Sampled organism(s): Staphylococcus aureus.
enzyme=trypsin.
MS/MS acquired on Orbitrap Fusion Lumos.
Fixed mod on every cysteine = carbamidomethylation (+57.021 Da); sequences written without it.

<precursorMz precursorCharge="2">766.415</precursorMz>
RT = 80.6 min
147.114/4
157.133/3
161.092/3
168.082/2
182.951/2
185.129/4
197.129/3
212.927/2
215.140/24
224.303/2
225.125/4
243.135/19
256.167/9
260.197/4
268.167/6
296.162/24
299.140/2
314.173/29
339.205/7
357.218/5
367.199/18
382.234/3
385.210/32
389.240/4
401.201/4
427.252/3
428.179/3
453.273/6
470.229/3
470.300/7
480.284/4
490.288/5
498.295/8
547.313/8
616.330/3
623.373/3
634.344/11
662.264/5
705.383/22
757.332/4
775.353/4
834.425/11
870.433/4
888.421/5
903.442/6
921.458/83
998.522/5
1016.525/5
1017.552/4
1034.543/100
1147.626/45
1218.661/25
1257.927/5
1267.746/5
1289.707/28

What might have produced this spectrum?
{"ELAAILSEASGTEIK": 0.99}

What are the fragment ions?
| m/z | ion |
|---|---|
| 1034.543 | y_10 |
| 921.458 | y_9 |
| 1147.626 | y_11 |
| 385.210 | b_4 |
| 314.173 | b_3 |
| 1289.707 | y_13 |
| 1218.661 | y_12 |
| 215.140 | a_2 |
| 296.162 | b_3-H2O |
| 705.383 | y_7 |
| 243.135 | b_2 |
| 367.199 | b_4-H2O |
| 834.425 | y_8 |
| 634.344 | y_6 |
| 256.167 | internal LAA |
| 547.313 | y_5 |
| 498.295 | b_5 |
| 470.300 | a_5 |
| 903.442 | y_9-H2O |
| 357.218 | a_4 |
| 1016.525 | y_10-H2O |
| 490.288 | y_4 |
| 260.197 | y_2 |
| 185.129 | internal LA |
| 147.114 | y_1 |
| 225.125 | b_2-H2O |
| 389.240 | y_3 |
| 480.284 | b_5-H2O |
| 616.330 | y_6-H2O |
| 157.133 | internal LA-CO |

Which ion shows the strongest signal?
The identity of the m/z 1034.543 peak is y_10: the last 10 residues (LSEASGTEIK), charge 1+.